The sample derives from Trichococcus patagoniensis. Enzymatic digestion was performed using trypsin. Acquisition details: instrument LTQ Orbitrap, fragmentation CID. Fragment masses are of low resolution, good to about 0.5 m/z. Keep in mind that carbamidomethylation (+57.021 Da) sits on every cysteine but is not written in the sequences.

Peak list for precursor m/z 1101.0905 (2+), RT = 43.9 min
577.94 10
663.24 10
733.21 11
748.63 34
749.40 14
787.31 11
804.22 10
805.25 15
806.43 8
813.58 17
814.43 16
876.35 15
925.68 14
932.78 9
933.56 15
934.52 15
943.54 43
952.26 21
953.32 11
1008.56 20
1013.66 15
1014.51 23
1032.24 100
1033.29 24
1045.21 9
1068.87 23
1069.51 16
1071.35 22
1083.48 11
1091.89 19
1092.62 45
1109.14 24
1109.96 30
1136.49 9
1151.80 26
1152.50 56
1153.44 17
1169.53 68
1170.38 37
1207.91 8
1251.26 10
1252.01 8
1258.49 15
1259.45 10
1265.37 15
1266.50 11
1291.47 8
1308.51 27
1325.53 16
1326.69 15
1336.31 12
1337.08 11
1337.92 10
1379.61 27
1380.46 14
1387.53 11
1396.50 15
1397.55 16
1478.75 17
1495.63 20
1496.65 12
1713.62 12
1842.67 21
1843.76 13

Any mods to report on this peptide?
No, there is none to report.

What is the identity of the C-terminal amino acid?
R (arginine).

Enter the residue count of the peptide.
Its length is 20 residues.

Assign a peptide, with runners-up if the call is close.
  GKIMFEVAGVPEEVAREALR (confidence 0.99)

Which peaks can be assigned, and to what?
{"y(8)": 943.54, "y(10) +PE": 1169.53, "y(12) +GV": 1325.53, "y(12)^2": 663.24, "y(13) +A": 1396.50, "y(14) +V": 1495.63, "y(14)^2": 748.63, "y(18)^2": 1008.56, "b(7)": 805.25, "b(8) +A": 876.35, "b(9) +G": 933.56, "b(10) +V": 1032.24, "b(12) +PE": 1258.49, "b(13) +E": 1387.53, "b(16) +VAR": 1713.62, "b(17) +E": 1842.67, "y(10)-NH3": 1152.50, "y(12)-NH3": 1308.51, "y(13)-NH3": 1379.61, "y(14)-NH3": 1478.75, "b(7)-H2O": 787.31, "b(10)-H2O": 1014.51, "precursor-H2O^2": 1091.89, "b(7)+i": 806.43, "b(10)+i": 1033.29, "y(10)-NH3+i": 1153.44, "y(10)+i": 1170.38, "b(12)+i": 1259.45, "y(12)+i": 1326.69, "y(13)-NH3+i": 1380.46, "y(13)+i": 1397.55, "y(14)+i": 1496.65, "b(17)+i": 1843.76}

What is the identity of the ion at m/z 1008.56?
At m/z 1008.56: y(18)^2, corresponding to the last 18 residues (IMFEVAGVPEEVAREALR), charge 2+.